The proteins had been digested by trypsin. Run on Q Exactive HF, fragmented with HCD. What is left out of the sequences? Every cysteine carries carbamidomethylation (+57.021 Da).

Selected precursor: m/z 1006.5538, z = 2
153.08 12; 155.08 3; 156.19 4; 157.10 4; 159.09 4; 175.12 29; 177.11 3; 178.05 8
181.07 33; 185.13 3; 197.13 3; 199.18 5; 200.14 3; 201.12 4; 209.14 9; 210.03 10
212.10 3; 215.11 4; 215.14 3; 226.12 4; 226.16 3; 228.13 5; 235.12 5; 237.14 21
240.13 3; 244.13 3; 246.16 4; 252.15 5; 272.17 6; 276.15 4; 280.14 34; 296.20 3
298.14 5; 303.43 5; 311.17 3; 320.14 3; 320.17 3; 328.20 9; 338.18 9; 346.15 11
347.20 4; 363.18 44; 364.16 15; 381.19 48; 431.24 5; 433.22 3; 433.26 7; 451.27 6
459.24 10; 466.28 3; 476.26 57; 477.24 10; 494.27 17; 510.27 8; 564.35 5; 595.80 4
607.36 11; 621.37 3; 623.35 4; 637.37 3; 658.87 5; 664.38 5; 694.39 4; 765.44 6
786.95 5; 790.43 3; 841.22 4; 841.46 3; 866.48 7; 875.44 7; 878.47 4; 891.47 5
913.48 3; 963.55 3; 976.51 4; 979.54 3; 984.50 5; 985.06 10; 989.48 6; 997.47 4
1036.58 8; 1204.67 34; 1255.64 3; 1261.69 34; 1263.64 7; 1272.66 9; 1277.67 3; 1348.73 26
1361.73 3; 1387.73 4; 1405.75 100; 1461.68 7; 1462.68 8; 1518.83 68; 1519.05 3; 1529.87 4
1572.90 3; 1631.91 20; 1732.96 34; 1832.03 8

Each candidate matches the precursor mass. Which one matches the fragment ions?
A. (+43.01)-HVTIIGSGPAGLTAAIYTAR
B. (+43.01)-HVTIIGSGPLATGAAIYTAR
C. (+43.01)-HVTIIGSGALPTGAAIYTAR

(A)

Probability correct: 0.90
Matched peaks: 175.12 [y1 +R], 246.16 [y2 +A], 347.20 [y3 +T], 510.27 [y4 +Y], 623.35 [y5 +I], 694.39 [y6 +A], 866.48 [y8 +TA], 1036.58 [y10 +GL], 1204.67 [y12 +PA], 1261.69 [y13 +G], 1348.73 [y14 +S], 1405.75 [y15 +G], 1518.83 [y16 +I], 1631.91 [y17 +I], 1732.96 [y18 +T], 1832.03 [y19 +V], 181.07 [b1 +(+43.01)-H], 280.14 [b2 +V], 381.19 [b3 +T], 494.27 [b4 +I], 607.36 [b5 +I], 664.38 [b6 +G], 1387.73 [y15-H2O], 363.18 [b3-H2O], 476.26 [b4-H2O], 790.43 [b8-H2O], 153.08 [a1], 252.15 [a2], 466.28 [a4], 155.08 [int. GP], 185.13 [int. AI], 197.13 [int. TI-H2O], 201.12 [int. VT], 215.14 [int. TI], 226.12 [int. GPA], 244.13 [int. TAA]